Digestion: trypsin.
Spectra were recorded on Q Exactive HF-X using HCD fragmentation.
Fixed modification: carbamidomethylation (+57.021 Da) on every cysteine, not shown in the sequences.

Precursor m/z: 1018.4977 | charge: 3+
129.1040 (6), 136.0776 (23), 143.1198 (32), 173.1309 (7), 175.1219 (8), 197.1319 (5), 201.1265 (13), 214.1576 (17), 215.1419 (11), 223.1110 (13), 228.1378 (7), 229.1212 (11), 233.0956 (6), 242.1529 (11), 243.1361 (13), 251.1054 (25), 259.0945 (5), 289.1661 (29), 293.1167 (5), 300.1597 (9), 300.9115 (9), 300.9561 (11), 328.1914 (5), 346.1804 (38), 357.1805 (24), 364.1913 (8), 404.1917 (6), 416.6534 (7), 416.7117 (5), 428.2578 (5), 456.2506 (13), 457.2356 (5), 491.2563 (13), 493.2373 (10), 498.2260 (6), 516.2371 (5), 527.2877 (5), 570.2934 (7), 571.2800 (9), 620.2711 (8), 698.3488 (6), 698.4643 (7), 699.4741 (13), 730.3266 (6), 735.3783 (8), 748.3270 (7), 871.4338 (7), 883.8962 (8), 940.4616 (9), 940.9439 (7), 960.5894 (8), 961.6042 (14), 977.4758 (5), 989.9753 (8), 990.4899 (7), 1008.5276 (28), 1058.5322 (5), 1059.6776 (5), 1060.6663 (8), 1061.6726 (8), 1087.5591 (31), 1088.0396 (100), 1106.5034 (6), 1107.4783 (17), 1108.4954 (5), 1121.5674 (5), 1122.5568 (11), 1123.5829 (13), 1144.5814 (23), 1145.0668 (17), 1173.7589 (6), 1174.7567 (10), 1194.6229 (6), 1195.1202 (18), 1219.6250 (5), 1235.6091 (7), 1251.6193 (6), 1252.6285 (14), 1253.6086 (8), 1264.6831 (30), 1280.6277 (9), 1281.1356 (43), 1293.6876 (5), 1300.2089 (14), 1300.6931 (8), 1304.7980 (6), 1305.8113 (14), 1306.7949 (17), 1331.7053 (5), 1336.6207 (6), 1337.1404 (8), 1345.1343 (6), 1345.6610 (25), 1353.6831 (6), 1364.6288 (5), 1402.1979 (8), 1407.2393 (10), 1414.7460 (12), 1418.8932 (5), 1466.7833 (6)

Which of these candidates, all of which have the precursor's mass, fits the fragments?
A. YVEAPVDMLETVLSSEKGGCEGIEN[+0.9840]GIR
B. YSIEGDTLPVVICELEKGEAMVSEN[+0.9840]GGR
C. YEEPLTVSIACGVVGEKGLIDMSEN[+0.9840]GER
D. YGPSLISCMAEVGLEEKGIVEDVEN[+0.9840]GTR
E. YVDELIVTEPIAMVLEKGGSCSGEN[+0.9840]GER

Answer: B
A count of matched b and y ions gives 1 for A, 17 for B, 3 for C, 1 for D and 1 for E.

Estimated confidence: 98%
Fragment ions: 136.0776 (immonium Y) | 175.1219 (y1) | 223.1110 (a2) | 233.0956 (b2-H2O) | 251.1054 (b2) | 289.1661 (y3) | 300.1597 (internal-IEG) | 346.1804 (b3-H2O) | 364.1913 (b3) | 404.1917 (y4) | 428.2578 (internal-LEKG) | 493.2373 (b4) | 620.2711 (y6) | 748.3270 (b7-H2O) | 883.8962 (y16++) | 989.9753 (y18++) | 1058.5322 (b19-NH3++) | 1088.0396 (y20++) | 1107.4783 (y11) | 1144.5814 (y21++) | 1195.1202 (y22++) | 1252.6285 (y23++) | 1281.1356 (y24++) | 1337.1404 (y25-NH3++) | 1345.6610 (y25++) | 1364.6288 (y13) | 1402.1979 (y26++)